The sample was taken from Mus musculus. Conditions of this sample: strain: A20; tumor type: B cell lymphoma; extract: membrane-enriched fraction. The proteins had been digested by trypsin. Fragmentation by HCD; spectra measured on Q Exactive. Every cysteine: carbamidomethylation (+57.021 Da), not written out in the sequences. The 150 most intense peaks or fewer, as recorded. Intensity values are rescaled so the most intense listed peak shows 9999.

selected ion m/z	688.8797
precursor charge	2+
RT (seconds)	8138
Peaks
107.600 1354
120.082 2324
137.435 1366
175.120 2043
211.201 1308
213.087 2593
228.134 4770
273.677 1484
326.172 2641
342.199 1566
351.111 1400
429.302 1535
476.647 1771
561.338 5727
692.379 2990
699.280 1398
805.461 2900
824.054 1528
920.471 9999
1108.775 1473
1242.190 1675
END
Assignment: ETLLDLMSTVVR, probability 0.90
PTMs: none; Elemental formula: C59H105N15O20S; Theoretical neutral mass: 1375.7381 Da; Matched intensity: 35%; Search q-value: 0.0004; Protein: Nucleolar pre-ribosomal-associated protein 1 (Urb1, Q571H0); Position in protein: 1501-1512; Species: Mus musculus; Neutral mass: 1375.745 Da; Residues whose order the peaks leave open: E1-D5, S8-V11
Matched peaks: y1 at 175.120, y5 at 561.338, y6 at 692.379, y7 at 805.461, b2-H2O at 213.087, b3-H2O at 326.172